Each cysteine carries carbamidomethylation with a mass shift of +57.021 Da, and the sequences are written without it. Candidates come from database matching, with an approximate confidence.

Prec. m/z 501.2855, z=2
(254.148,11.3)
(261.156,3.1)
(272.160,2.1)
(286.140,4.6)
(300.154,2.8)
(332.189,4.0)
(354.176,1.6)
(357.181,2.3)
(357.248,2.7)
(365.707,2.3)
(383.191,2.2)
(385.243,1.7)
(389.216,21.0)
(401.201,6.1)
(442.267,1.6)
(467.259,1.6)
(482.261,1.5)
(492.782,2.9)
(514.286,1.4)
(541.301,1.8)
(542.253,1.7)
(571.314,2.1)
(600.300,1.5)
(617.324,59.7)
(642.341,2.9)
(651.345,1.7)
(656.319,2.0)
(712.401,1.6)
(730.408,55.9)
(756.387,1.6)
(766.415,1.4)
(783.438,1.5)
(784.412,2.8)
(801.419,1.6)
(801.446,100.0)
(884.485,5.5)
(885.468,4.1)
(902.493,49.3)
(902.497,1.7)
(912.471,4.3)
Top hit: VTALDLGANK
Reliability: 99%
Other contenders: -
Modified residues: none
Chemical formula: C43H76N12O15
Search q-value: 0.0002
Species: Caulobacter vibrioides
Neutral mass: 1000.556 Da
Fragment matches: 254.148 (b3-H2O); 261.156 (y2); 272.160 (b3); 286.140 (internal-DLG); 300.154 (internal-ALD); 332.189 (y3); 357.248 (a4); 365.707 (y7^2); 385.243 (b4); 389.216 (y4); 401.201 (internal-TALD); 482.261 (b5-H2O); 600.300 (y6-NH3); 617.324 (y6); 712.401 (y7-H2O); 730.408 (y7); 783.438 (y8-H2O); 784.412 (y8-NH3); 801.446 (y8); 884.485 (y9-H2O); 885.468 (y9-NH3); 902.493 (y9)

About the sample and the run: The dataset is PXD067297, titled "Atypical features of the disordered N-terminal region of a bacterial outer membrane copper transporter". In terms of species, the sample is from Caulobacter vibrioides NA1000. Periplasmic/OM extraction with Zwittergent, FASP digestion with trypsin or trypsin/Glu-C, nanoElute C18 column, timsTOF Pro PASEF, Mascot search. Conditions of this sample: strain: NA1000; medium: PYE. Protein cleavage by trypsin. Measurements were performed with timsTOF Pro as the instrument.